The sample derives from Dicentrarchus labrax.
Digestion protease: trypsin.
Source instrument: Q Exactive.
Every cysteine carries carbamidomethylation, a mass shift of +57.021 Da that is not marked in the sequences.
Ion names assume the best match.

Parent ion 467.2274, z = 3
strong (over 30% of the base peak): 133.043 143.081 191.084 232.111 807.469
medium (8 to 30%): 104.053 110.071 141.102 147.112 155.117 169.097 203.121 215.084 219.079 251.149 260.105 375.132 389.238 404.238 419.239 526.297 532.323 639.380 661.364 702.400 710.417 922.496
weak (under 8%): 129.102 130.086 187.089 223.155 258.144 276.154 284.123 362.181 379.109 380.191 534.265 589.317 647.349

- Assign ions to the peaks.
  imm M (104.053), imm H (110.071), y1-H2O (129.102), y1-NH3 (130.086), imm C(cam) (133.043), y1 (147.112), a2 (191.084), b2 (219.079), y2-H2O (258.144), y2 (276.154), int. DPA (284.123), int. HLE-H2O (362.181), int. CVD (375.132), b3 (379.109), int. HLE (380.191), y3 (389.238), y7(2+) (404.238), int. PAIH (419.239), y4 (526.297), int. PAIHL (532.323), y5 (639.380), int. PAIHLE (661.364), y6 (710.417), y7 (807.469), y8 (922.496)

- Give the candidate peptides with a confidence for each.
  - SMCVDPAIHLEK, probability 99%

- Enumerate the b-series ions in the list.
  b2 and b3.

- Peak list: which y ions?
  y1, y2, y3, y4, y5, y6, y7 and y8.

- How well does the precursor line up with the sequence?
  The expected m/z is 467.2285, making the error -2.3 ppm.